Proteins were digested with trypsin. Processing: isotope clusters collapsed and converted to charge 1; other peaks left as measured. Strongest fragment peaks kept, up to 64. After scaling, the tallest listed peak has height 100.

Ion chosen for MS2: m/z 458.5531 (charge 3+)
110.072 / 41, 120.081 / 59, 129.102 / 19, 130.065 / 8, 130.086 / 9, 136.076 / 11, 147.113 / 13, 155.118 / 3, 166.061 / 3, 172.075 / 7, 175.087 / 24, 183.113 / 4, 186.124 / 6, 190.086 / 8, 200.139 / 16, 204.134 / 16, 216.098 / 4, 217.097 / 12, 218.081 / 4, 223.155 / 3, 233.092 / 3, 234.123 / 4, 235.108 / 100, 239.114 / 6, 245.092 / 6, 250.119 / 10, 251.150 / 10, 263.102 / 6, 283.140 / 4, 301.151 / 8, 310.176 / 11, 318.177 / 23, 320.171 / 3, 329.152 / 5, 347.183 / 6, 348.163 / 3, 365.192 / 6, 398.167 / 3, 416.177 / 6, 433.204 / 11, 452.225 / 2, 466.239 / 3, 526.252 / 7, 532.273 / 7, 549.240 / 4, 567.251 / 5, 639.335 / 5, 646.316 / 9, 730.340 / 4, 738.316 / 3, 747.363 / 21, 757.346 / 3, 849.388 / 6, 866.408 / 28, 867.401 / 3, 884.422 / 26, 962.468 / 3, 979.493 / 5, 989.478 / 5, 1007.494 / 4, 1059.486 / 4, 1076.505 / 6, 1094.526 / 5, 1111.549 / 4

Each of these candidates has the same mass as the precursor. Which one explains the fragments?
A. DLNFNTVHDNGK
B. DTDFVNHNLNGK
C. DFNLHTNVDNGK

It's C: DFNLHTNVDNGK. Matched b and y fragment ions: 5 for A, 3 for B and 10 for C.

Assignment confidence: 99%
Labelled peaks: 147.113 [y1], 204.134 [y2], 318.177 [y3], 433.204 [y4], 532.273 [y5], 646.316 [y6], 747.363 [y7], 884.422 [y8], 1111.549 [y10], 263.102 [b2], 129.102 [y1-H2O], 130.086 [y1-NH3], 186.124 [y2-H2O], 301.151 [y3-NH3], 416.177 [y4-NH3], 730.340 [y7-NH3], 866.408 [y8-H2O], 867.401 [y8-NH3], 979.493 [y9-H2O], 1094.526 [y10-NH3], 245.092 [b2-H2O], 235.108 [a2], 216.098 [int(TN)], 223.155 [int(LH-CO)], 239.114 [int(HT)], 251.150 [int(LH)], 365.192 [int(NLH)], 452.225 [int(HTNV)], 466.239 [int(NLHT)], 110.072 [immonium H], 120.081 [immonium F]